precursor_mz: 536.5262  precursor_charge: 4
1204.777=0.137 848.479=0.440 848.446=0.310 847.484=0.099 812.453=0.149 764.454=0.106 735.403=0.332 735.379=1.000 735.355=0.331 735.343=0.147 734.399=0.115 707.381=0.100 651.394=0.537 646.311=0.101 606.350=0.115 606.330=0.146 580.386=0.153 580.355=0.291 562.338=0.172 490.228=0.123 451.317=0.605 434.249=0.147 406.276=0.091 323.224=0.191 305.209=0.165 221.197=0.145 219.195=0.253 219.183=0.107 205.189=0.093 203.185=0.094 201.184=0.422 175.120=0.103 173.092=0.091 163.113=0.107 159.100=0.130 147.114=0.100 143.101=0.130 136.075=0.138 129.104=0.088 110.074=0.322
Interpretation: (itraq8)-ELHQLVDTQEGVEEGR 90%
Chemical formula: C83[13C]7H147N26[15N]O33; Theoretical neutral mass: 2142.0860 Da; Precursor error: -4.8 ppm; Cleavages seen: 5 of 15; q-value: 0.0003; Observed mass: 2142.076 Da; Order taken from the database: L2-Q4, L5-E10, G11-V12, E13-G15
Peaks accounted for:
110.07,imm. H
175.12,y(1)
305.21,tag ion
434.25,b(1)
490.23,y(4)
646.31,y(6)
812.45,b(4)

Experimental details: Species of origin: Arachis hypogaea. Sample details: run type: fraction series; material: shell; extract: high-pH reversed-phase peptide fraction; itraq channels: mixed treatment conditions. The sample was digested using trypsin. The peptides were measured on TripleTOF 5600.